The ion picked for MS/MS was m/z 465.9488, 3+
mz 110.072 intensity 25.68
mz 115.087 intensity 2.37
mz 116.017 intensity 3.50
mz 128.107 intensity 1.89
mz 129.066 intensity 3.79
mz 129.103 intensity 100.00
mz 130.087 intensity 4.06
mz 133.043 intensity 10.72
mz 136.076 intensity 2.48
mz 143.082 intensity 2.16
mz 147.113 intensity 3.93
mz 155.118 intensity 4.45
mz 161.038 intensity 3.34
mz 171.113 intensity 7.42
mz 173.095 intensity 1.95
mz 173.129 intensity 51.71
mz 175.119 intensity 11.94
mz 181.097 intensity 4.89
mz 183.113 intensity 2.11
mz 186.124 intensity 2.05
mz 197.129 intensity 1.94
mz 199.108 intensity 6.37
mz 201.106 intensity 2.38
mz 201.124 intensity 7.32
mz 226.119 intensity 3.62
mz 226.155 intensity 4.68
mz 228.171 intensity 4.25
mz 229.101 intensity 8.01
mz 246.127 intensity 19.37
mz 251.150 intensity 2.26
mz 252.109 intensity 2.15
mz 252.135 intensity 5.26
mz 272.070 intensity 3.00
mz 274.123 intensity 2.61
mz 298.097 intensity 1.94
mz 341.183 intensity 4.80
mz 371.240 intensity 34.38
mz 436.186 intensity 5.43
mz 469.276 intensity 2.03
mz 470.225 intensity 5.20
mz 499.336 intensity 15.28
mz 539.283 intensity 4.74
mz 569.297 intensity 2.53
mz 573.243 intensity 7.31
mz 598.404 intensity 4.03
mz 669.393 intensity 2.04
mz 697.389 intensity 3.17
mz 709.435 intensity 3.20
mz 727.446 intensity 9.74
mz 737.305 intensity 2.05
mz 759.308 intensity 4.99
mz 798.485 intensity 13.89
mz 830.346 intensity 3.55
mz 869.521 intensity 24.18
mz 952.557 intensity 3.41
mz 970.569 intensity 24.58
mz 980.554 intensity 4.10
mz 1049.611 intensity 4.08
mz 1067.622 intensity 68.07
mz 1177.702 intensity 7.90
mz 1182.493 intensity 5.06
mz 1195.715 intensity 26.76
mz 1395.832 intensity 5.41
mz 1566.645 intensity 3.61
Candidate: TVKPTAAEVKPVR
Match confidence: 99%
PTMs: none
Molecular formula: C62H110N18O18
Monoisotopic mass: 1394.8245 Da
Mass error: +0.0 ppm
Source protein: Disks large-associated protein 5 isoform X1 (LOC118272608, A0A9R0EMF0)
Protein positions: 210-222
Neutral mass: 1394.825 Da
Annotated peaks: 115.087 (internal-AA-CO) | 143.082 (internal-AA) | 171.113 (internal-PT-CO) | 173.129 (a2) | 175.119 (y1) | 181.097 (internal-PT-H2O) | 183.113 (b2-H2O) | 186.124 (y3++) | 197.129 (internal-PV) | 199.108 (internal-PT) | 201.124 (b2) | 226.155 (internal-KP) | 228.171 (internal-VK) | 341.183 (internal-PTAA) | 371.240 (y3) | 470.225 (internal-PTAAE) | 499.336 (y4) | 569.297 (internal-PTAAEV) | 598.404 (y5) | 669.393 (b7) | 709.435 (y6-H2O) | 727.446 (y6) | 798.485 (y7) | 869.521 (y8) | 952.557 (y9-H2O) | 970.569 (y9) | 1049.611 (y10-H2O) | 1067.622 (y10) | 1177.702 (y11-H2O) | 1195.715 (y11) | 1395.832 (parent)

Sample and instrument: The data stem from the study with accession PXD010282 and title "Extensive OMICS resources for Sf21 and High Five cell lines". Species in the dataset: Spodoptera frugiperda and Trichoplusia ni. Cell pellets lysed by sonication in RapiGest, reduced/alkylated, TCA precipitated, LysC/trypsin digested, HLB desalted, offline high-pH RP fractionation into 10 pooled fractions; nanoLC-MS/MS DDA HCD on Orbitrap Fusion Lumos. Experimental condition: strain: Sf21; material: cells; extract: tryptic peptides, high pH reversed-phase prefractionated; method: MaxQuant Andromeda peak list, HCD FTMS. Digest: trypsin. These are deconvoluted peaks, so an ion of higher charge, the precursor included, can appear at its 1+ m/z.